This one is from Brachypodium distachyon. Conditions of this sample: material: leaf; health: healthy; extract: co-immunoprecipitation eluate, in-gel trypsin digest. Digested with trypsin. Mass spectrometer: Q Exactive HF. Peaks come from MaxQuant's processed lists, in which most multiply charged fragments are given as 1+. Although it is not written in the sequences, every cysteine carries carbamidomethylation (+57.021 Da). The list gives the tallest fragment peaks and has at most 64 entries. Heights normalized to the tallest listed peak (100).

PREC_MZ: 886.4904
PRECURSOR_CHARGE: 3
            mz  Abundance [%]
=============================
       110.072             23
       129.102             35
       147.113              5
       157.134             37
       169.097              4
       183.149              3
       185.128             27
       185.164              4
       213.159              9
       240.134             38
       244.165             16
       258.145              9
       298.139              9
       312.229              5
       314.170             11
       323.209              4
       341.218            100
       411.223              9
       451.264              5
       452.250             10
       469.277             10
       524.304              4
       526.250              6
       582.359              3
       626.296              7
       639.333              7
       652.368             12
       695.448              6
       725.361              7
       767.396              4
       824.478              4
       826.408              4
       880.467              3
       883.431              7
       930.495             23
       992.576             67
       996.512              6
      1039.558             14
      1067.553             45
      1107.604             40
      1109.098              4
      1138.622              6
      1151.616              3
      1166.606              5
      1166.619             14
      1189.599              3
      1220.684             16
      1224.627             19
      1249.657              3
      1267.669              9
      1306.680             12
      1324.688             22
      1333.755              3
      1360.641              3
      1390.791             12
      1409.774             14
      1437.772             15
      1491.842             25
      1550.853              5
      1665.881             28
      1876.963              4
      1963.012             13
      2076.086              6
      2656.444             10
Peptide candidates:
  AIEKPIYN[+0.9840]HVTGLLDPAELIQPPK - probable
Modified residues: deamidation on N8 | Formula: C123H197N29O36 | Theoretical neutral mass: 2656.4476 Da | Share of listed intensity explained: 87% | Cleavages seen: 16 of 23 | Taxon: Brachypodium distachyon
Assigned peaks: 110.072 [immonium H], 129.102 [y1-H2O], 147.113 [y1], 157.134 [a2], 169.097 [PA internal], 185.128 [b2], 240.134 [EK-H2O internal], 244.165 [y2], 258.145 [EK internal], 298.139 [PAE internal], 314.170 [b3], 323.209 [y3-H2O], 341.218 [y3], 411.223 [PAEL internal], 451.264 [y4-H2O], 452.250 [y4-NH3], 469.277 [y4], 524.304 [PAELI internal], 582.359 [y5], 626.296 [PIYN[+0.9840]H internal], 652.368 [PAELIQ internal], 695.448 [y6], 725.361 [PIYN[+0.9840]HV internal], 930.495 [b8], 992.576 [y9], 1039.558 [a9], 1067.553 [b9], 1107.604 [y10], 1138.622 [a10], 1166.619 [b10], 1220.684 [y11], 1249.657 [b11-H2O], 1267.669 [b11], 1306.680 [b12-H2O], 1324.688 [b12], 1390.791 [y13], 1409.774 [a13], 1437.772 [b13], 1491.842 [y14], 1550.853 [b14], 1665.881 [b15], 1963.012 [b18], 2076.086 [b19]